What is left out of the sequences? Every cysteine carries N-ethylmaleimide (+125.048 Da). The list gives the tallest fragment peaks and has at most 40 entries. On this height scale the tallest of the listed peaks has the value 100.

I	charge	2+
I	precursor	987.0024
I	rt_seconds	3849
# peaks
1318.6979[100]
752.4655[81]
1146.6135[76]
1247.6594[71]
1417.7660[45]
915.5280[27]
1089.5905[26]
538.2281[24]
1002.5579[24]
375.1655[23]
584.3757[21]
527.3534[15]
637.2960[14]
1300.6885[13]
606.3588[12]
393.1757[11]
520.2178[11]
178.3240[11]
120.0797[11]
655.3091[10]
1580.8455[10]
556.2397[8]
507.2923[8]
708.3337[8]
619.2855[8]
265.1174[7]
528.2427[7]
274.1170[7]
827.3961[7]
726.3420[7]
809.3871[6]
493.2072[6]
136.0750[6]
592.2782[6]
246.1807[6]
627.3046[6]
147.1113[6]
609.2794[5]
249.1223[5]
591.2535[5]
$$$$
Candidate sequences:
* GSFTYVATGSSYPAGPALVK (0.99)
Modified residues: none; Error: -2.0 ppm; Matched intensity: 89%; Bond coverage: 13 of 19; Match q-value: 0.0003; Measured neutral mass: 1971.990 Da
Fragment matches: 120.0797: imm(F) | 136.0750: imm(Y) | 147.1113: y1 | 246.1807: y2 | 249.1223: internal FT | 265.1174: internal TY | 274.1170: b3-H2O | 375.1655: b4-H2O | 393.1757: b4 | 507.2923: internal PAGPAL | 527.3534: y5 | 528.2427: a5 | 538.2281: b5-H2O | 556.2397: b5 | 584.3757: y6 | 637.2960: b6-H2O | 655.3091: b6 | 708.3337: b7-H2O | 726.3420: b7 | 752.4655: y8 | 809.3871: b8-H2O | 827.3961: b8 | 915.5280: y9 | 1002.5579: y10 | 1089.5905: y11 | 1146.6135: y12 | 1247.6594: y13 | 1300.6885: y14-H2O | 1318.6979: y14 | 1417.7660: y15

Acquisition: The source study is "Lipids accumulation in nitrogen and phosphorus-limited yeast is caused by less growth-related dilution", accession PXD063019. The study covers Yarrowia lipolytica and Rhodotorula toruloides. Experimental condition: strain: IFO0880; material: cells; method: label-free data-dependent acquisition, Orbitrap Fusion Lumos. The peptides come from proteins digested with trypsin. Ion dissociation was performed by HCD.